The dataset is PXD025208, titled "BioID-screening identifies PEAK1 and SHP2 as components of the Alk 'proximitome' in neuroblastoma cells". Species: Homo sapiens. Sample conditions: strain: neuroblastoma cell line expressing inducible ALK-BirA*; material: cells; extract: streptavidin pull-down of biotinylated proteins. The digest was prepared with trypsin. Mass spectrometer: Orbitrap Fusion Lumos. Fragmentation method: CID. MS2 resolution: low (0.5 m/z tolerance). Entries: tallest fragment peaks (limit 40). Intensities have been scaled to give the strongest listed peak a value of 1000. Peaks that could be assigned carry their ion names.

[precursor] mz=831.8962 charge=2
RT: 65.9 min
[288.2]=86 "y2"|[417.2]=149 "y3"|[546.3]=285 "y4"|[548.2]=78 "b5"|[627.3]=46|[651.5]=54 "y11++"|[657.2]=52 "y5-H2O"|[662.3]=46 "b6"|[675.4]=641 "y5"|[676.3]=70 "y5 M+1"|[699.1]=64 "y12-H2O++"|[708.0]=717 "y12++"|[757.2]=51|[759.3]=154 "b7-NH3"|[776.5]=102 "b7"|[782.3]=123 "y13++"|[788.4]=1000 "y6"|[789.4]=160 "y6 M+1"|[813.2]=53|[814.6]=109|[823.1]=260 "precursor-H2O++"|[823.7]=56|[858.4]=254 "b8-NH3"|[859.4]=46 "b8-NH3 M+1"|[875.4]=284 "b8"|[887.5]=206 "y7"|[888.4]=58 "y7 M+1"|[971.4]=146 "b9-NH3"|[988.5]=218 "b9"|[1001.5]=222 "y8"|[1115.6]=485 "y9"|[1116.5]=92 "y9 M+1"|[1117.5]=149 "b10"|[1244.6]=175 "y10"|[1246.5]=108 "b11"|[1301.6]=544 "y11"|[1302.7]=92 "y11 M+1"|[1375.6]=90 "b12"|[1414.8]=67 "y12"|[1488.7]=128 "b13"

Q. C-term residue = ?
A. Arginine (R)

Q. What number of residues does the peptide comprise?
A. 14 amino acid residues.

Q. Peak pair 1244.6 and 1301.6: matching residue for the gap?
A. Taking the difference yields 57.0, in agreement with glycine (G), residue mass 57.0.

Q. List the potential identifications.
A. VC(mmts)IGENNVIEEEIR (prob. 0.99)

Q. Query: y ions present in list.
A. y2, y3, y4, y5, y6, y7, y8, y9, y10, y11, y12 and y13.

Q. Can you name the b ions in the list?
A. b5, b6, b7, b8, b9, b10, b11, b12 and b13.